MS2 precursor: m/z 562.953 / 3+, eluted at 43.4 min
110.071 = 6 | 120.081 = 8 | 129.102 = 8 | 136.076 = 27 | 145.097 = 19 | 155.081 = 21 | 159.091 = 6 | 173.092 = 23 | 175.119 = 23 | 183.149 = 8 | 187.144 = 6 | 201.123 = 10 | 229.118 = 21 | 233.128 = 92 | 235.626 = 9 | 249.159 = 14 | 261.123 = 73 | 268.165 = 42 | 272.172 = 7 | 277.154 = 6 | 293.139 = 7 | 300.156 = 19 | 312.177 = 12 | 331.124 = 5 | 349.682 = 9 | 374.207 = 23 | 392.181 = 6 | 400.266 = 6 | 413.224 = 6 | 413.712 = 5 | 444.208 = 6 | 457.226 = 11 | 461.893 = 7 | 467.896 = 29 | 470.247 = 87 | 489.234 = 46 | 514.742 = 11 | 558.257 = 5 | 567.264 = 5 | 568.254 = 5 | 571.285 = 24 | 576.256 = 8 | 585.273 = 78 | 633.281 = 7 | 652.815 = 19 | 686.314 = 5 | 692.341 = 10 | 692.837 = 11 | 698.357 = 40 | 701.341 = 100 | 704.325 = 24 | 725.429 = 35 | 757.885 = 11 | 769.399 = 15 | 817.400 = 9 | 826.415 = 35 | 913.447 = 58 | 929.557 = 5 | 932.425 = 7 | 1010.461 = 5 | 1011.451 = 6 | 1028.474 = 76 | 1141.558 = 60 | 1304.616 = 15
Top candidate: ATLPYLDSGALDGTHR (99%)
Elemental formula: C73H115N21O25
Monoisotopic mass: 1685.8373 Da
Matched intensity: 88%
Bonds covered: 14 of 15
Protein: CMP-N-acetylneuraminate-beta-galactosamide-alpha-2,3-sialyltransferase 2 (ST3GAL2, Q16842)
Position in protein: 32-47
Observed mass: 1685.837 Da
Explained peaks:
ion	m/z
imm H	110.071
imm Y	136.076
a2	145.097
b2-18	155.081
b2	173.092
y1	175.119
internal-LD-28	201.123
internal-LD	229.118
internal-PY-28	233.128
y4(2+)	235.626
internal-YL-28	249.159
internal-PY	261.123
b3-18	268.165
internal-YL	277.154
y5(2+)	293.139
internal-ALD	300.156
y2	312.177
internal-DSGA	331.124
y6(2+)	349.682
internal-LPY	374.207
internal-YLD	392.181
y3	413.224
y8(2+)	413.712
y9(2+)	457.226
y13(3+)	467.896
y4	470.247
internal-PYLD	489.234
y10(2+)	514.742
y5-18	567.264
y11(2+)	571.285
y5	585.273
y12(2+)	652.815
y13-18(2+)	692.341
y13-18(2+) iso1	692.837
y6	698.357
y13(2+)	701.341
y14(2+)	757.885
y7	769.399
y8	826.415
y9	913.447
y10-18	1010.461
y10-17	1011.451
y10	1028.474
y11	1141.558
y12	1304.616

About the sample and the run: Sample: Homo sapiens. Fragmentation was carried out by HCD.